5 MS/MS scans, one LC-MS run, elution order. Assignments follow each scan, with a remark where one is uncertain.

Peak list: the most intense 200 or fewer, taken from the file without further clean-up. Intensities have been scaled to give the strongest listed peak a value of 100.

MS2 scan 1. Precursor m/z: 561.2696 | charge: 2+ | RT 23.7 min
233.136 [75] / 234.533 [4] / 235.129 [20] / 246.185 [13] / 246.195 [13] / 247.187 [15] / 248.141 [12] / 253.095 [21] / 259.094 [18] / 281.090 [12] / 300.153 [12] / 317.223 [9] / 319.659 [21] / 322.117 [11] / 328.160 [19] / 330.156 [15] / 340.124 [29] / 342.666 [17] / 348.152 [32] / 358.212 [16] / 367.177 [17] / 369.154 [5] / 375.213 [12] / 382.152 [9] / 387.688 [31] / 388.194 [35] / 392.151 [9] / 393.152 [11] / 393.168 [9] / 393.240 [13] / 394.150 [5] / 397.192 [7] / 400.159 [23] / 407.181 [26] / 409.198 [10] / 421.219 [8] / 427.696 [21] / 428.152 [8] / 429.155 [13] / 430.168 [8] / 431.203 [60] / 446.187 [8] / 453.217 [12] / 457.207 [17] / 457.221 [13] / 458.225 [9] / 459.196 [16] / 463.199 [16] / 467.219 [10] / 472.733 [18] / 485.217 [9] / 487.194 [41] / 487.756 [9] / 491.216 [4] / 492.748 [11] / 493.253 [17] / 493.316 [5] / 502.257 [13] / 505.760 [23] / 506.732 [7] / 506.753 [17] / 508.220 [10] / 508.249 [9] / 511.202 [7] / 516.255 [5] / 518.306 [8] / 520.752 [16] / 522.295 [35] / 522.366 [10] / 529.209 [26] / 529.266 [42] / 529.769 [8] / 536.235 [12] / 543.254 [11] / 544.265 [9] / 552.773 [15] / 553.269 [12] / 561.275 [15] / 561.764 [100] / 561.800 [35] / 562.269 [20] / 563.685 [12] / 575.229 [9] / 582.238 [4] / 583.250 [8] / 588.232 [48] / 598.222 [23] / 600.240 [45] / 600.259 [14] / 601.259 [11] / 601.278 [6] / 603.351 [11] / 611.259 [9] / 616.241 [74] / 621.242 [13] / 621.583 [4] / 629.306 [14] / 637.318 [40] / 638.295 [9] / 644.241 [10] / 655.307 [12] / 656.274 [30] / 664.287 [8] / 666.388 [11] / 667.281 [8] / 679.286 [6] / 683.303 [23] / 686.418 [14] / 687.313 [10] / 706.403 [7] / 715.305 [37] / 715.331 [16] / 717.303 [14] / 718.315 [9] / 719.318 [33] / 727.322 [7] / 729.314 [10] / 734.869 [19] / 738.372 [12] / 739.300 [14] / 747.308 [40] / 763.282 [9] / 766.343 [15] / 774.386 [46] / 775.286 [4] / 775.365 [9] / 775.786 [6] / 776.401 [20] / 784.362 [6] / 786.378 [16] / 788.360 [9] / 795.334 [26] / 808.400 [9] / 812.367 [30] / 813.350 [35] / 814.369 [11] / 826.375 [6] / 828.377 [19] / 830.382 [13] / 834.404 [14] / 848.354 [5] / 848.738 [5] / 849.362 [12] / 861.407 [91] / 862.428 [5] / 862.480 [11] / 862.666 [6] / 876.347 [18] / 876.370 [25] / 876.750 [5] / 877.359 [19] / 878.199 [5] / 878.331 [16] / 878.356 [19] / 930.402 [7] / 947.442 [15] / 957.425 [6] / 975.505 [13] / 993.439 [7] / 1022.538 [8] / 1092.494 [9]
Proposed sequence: none found

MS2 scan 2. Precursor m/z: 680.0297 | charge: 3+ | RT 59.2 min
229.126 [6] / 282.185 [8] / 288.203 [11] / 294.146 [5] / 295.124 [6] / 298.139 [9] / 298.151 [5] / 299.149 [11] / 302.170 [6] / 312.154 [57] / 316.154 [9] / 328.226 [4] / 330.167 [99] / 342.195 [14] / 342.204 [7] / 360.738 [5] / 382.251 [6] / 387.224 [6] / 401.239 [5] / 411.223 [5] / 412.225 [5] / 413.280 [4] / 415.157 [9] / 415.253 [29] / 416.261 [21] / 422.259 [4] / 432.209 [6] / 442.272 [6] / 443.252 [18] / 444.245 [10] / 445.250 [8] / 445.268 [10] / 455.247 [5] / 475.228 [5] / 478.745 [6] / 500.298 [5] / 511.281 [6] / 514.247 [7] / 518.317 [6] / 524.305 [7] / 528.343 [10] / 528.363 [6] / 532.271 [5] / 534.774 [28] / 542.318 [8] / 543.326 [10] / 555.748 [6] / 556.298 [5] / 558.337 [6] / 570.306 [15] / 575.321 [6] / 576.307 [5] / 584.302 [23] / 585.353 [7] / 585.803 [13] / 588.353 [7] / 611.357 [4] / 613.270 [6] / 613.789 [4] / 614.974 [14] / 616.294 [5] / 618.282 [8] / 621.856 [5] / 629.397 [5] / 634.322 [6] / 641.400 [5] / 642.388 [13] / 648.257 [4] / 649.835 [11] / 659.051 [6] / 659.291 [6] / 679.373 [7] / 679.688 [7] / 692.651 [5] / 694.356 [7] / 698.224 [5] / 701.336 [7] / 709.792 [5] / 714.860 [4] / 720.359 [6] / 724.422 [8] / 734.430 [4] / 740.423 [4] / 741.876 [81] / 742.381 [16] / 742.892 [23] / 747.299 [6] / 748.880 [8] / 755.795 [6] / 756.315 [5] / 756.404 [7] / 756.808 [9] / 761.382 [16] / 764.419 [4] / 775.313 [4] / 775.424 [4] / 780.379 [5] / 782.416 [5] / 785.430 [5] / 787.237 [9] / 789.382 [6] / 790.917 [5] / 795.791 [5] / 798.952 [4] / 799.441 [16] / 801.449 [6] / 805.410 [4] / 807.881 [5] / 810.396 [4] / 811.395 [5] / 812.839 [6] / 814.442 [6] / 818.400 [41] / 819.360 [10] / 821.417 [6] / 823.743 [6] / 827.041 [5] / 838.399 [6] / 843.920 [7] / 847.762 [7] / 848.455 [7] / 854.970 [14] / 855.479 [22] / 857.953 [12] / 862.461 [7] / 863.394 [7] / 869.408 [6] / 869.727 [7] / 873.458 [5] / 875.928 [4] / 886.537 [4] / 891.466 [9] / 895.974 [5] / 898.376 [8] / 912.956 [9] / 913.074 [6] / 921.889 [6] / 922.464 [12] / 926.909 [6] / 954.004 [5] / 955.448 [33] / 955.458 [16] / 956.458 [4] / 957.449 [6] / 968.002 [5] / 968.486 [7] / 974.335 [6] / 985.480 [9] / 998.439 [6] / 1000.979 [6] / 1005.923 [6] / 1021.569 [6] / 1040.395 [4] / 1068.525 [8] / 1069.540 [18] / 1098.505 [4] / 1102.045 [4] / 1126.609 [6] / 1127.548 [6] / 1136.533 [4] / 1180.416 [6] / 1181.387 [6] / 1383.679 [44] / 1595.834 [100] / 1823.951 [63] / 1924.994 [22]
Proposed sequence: none found

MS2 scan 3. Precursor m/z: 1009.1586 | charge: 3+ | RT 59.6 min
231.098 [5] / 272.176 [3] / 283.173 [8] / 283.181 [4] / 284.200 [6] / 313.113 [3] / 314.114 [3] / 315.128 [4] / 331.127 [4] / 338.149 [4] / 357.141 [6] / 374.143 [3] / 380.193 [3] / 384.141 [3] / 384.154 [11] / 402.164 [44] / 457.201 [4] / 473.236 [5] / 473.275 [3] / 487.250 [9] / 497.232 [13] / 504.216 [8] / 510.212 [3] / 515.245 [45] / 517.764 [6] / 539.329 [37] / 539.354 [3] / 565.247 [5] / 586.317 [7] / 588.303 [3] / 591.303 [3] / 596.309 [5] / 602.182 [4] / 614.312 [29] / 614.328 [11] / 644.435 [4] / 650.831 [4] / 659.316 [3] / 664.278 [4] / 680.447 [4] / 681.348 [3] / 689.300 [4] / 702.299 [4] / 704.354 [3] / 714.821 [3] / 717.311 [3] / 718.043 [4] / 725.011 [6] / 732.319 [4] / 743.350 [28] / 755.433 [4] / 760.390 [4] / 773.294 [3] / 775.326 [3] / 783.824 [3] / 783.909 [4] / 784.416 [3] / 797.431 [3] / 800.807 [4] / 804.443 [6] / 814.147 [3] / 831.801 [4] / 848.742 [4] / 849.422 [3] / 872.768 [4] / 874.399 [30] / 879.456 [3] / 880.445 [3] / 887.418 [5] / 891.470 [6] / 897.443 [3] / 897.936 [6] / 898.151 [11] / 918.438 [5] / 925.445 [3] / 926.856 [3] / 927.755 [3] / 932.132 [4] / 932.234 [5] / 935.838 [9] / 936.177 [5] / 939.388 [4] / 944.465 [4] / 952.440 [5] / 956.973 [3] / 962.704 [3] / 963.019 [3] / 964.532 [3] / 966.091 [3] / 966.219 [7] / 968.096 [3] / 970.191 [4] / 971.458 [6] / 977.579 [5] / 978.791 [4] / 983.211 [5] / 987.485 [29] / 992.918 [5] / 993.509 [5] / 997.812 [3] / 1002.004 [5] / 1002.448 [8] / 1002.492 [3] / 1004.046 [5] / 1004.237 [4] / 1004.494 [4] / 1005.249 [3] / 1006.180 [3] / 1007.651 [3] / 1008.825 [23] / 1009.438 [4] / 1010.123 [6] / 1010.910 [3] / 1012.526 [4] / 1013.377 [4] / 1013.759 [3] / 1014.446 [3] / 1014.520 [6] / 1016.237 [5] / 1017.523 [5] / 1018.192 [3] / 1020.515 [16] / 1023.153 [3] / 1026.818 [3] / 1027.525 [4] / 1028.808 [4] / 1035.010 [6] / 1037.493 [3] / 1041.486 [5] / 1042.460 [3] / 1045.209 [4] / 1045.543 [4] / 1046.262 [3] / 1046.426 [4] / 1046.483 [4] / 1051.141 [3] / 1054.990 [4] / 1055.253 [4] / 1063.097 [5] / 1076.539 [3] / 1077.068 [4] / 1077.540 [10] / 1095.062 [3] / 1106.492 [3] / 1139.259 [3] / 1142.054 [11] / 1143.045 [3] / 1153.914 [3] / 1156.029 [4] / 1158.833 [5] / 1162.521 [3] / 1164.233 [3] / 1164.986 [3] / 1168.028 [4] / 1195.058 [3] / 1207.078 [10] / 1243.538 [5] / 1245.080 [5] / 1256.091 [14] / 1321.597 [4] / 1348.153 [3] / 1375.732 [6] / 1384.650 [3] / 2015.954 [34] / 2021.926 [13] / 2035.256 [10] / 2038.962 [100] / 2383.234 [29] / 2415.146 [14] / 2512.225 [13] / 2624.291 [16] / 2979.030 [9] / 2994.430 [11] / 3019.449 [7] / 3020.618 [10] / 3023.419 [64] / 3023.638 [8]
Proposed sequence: unidentified

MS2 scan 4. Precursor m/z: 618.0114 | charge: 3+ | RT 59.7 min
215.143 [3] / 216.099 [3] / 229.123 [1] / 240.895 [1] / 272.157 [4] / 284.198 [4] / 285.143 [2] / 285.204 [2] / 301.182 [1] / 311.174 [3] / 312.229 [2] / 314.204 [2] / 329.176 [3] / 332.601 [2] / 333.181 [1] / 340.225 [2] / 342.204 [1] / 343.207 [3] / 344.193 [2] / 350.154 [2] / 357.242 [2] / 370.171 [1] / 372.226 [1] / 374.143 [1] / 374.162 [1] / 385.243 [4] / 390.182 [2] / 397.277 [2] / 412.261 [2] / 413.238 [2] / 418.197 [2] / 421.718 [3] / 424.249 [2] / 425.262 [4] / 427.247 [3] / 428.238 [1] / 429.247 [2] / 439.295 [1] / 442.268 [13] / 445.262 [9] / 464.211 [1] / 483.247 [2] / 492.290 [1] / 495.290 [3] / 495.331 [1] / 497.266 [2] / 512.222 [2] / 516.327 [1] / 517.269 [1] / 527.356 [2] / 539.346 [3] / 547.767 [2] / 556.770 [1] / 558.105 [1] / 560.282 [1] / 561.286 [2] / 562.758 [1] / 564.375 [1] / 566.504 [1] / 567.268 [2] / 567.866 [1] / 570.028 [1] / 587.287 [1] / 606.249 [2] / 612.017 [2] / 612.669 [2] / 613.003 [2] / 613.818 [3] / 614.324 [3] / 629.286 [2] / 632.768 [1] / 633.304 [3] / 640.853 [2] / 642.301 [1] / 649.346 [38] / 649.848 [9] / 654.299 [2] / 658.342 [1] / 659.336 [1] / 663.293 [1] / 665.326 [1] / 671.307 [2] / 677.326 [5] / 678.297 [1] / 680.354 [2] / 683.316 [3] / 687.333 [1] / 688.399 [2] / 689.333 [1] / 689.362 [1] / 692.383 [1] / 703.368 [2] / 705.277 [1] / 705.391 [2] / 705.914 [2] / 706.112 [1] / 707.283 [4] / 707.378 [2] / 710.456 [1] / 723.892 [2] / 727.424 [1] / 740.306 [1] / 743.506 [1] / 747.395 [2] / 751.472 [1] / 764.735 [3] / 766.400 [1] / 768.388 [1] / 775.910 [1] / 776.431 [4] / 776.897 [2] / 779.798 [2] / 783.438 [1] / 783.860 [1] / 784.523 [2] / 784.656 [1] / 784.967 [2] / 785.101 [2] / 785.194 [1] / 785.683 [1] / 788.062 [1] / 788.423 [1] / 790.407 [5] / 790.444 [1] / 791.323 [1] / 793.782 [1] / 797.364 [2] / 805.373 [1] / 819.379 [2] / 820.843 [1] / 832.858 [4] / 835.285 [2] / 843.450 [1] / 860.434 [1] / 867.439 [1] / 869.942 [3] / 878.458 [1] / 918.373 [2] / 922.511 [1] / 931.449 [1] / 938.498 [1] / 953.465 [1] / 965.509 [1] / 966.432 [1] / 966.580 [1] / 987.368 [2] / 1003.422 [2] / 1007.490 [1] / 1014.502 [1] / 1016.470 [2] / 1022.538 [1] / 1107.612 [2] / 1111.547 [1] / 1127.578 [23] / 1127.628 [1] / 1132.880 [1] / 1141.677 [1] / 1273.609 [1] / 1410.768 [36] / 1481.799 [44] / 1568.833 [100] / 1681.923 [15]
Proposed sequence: unidentified

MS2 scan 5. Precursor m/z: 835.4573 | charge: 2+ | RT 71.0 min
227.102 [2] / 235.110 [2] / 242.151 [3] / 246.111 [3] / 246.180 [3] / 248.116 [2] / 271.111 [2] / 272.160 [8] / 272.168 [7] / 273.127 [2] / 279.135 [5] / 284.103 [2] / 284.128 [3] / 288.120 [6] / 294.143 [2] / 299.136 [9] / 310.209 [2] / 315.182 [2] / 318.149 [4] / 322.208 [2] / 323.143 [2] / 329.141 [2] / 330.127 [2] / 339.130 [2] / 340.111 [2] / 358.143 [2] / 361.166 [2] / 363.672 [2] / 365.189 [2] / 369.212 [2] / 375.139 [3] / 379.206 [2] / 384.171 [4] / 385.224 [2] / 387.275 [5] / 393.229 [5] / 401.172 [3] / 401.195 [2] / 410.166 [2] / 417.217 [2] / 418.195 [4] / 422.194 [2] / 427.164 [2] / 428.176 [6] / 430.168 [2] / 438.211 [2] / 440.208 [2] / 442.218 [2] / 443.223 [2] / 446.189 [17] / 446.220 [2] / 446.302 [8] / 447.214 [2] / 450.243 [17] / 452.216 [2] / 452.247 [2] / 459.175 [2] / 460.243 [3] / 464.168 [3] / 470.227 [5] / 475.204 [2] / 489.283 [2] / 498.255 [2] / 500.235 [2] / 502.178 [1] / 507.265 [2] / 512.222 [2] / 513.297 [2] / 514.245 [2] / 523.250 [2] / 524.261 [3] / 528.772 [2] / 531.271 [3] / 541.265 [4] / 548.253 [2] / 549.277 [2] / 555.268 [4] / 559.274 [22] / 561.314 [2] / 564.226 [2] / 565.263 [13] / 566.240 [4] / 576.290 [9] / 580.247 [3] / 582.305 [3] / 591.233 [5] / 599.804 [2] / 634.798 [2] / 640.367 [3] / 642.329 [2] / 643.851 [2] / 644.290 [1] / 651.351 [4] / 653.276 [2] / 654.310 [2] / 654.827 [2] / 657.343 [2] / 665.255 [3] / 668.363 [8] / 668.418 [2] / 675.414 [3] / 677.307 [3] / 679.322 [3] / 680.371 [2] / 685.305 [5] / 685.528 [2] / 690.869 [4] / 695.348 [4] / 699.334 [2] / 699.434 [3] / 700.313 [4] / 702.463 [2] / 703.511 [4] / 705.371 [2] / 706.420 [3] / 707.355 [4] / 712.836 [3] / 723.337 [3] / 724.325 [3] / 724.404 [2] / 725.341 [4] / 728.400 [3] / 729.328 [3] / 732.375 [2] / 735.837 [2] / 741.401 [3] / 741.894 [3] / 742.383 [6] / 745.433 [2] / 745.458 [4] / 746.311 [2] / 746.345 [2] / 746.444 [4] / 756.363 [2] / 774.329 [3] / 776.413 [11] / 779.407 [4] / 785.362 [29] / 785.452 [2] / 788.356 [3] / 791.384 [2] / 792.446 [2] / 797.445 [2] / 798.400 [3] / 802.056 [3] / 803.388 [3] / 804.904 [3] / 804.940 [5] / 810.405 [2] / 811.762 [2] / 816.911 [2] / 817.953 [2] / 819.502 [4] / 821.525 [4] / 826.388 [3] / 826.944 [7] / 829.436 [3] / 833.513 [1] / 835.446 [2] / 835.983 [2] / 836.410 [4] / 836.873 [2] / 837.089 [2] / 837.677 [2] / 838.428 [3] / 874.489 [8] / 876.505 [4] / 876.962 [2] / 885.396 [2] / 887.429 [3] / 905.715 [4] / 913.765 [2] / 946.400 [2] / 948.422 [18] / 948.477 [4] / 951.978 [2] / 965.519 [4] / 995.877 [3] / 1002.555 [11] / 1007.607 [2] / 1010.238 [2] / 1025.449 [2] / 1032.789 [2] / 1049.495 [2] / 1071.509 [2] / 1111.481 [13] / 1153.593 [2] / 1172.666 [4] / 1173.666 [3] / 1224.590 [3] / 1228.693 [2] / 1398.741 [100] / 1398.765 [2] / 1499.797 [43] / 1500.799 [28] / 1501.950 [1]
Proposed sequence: no reliable match

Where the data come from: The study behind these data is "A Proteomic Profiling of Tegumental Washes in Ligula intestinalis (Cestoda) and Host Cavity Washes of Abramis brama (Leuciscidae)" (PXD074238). Sample conditions: extract: PBS wash with protease inhibitors. The digest was prepared with trypsin. Spectra from timsTOF Pro.